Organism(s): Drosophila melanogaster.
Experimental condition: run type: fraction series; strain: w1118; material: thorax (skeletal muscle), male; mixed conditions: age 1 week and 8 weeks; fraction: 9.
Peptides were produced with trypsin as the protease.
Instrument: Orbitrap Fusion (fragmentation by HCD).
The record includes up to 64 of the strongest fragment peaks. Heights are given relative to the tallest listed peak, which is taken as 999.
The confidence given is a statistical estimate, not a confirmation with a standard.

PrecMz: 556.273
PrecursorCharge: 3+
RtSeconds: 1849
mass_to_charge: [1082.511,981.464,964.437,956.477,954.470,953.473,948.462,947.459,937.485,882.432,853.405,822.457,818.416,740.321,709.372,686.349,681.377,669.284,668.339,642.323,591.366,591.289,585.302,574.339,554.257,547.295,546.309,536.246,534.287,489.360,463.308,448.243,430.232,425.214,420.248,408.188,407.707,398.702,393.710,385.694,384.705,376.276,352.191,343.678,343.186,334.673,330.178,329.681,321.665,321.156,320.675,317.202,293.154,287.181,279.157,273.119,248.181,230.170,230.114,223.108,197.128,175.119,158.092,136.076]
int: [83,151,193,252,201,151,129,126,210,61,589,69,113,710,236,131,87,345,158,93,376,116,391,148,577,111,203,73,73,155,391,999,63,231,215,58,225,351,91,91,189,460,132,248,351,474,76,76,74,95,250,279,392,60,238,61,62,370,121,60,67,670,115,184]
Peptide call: [TMT6plex]-SMHTQLADESYR
Est. probability: 0.99
Competing matches: none
PTMs: a TMT 6/10/11-plex tag on the N-terminus | Molecular formula: C67[13C]4H112N19[15N]O24S | Theoretical neutral mass: 1665.7984 Da | Matched intensity: 60% | Backbone bonds with an ion: 10 of 11 | Taxon: Drosophila melanogaster | Observed mass: 1665.797 Da | Order taken from the database: S10-Y11
Annotation: Y immonium at 136.076; y1-NH3 at 158.092; y1 at 175.119; int. TQ at 230.114; whole tag at 230.170; b3++ at 293.154; b1 at 317.202; y2-NH3 at 321.156; b4-H2O++ at 334.673; b4++ at 343.678; b5-H2O++ at 398.702; b5++ at 407.707; y3-NH3 at 408.188; a2 at 420.248; y3 at 425.214; b2-H2O at 430.232; b2 at 448.243; y4-H2O at 536.246; y4 at 554.257; b3 at 585.302; b4-H2O at 668.339; y5 at 669.284; b4 at 686.349; y6 at 740.321; y7 at 853.405; y8-NH3 at 964.437; y8 at 981.464; y9 at 1082.511